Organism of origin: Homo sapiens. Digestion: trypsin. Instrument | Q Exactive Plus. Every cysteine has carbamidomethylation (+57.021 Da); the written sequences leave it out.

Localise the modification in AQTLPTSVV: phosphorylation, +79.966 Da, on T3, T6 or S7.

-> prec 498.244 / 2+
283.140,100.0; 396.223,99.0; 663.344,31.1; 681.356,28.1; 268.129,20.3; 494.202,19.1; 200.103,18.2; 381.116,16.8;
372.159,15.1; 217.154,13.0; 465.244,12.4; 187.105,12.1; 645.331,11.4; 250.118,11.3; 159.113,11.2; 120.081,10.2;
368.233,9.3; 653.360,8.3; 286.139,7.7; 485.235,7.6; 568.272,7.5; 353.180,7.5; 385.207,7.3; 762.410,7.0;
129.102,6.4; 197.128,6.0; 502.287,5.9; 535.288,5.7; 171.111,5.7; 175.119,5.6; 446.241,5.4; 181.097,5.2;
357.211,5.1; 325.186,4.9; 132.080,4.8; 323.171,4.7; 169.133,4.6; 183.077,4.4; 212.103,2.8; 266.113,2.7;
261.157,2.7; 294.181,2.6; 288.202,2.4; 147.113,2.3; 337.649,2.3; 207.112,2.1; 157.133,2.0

It is T3, and not T6, that fits b3 at 381.116, b4 at 494.202 and y5 at 502.287. Judged by b3 at 381.116, b4 at 494.202 and y5 at 502.287, the fit is to T3 and not to S7. The modified site is T3, giving AQT[+79.9663]LPTSVV.

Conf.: confident, 98%
Marked peaks:
b3-H3PO4	283.140
b4-H3PO4	396.223
b7-H3PO4	681.356
internal-PTS-H2O	268.129
b4	494.202
b2	200.103
b3	381.116
y2	217.154
internal-PTS	286.139
internal-PTSV	385.207
y5	502.287
b2-NH3	183.077